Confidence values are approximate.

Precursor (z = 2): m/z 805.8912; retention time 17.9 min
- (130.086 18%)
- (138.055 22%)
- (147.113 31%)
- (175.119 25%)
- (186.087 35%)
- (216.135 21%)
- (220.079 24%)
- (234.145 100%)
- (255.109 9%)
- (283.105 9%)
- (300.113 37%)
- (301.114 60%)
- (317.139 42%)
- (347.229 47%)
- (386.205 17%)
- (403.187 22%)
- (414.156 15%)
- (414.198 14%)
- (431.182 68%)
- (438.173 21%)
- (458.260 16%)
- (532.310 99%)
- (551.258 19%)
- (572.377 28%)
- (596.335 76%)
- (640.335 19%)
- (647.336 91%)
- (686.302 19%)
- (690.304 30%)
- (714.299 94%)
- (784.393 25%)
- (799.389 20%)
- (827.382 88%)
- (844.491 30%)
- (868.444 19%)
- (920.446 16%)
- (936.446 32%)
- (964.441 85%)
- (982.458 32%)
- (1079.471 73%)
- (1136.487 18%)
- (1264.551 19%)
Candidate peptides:
1) C(cam)RNPGELHN(deam)GQISK, very high
Mods: carbamidomethylation on C1 and deamidation on N9
Calculated mass: 1609.7631 Da
Matched intensity: 77%
Bonds covered: 10 of 13
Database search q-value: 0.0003
Observed mass: 1609.768 Da
Peak identities: 130.086 (y1-NH3) | 147.113 (y1) | 186.087 (int. GQ) | 216.135 (y2-H2O) | 234.145 (y2) | 300.113 (b2-NH3) | 301.114 (int. N(deam)GQ) | 317.139 (b2) | 347.229 (y3) | 386.205 (int. GQIS) | 403.187 (a3) | 414.156 (b3-NH3) | 414.198 (b7(2+)) | 431.182 (b3) | 438.173 (int. HN(deam)GQ) | 458.260 (y4-NH3) | 532.310 (y5) | 647.336 (y6) | 686.302 (a6) | 714.299 (b6) | 784.393 (y7) | 799.389 (a7) | 827.382 (b7) | 936.446 (a8) | 964.441 (b8) | 1079.471 (b9) | 1136.487 (b10) | 1264.551 (b11)

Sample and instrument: The sample comes from Equus caballus. Digest: trypsin. The mass spectrometer was Q Exactive.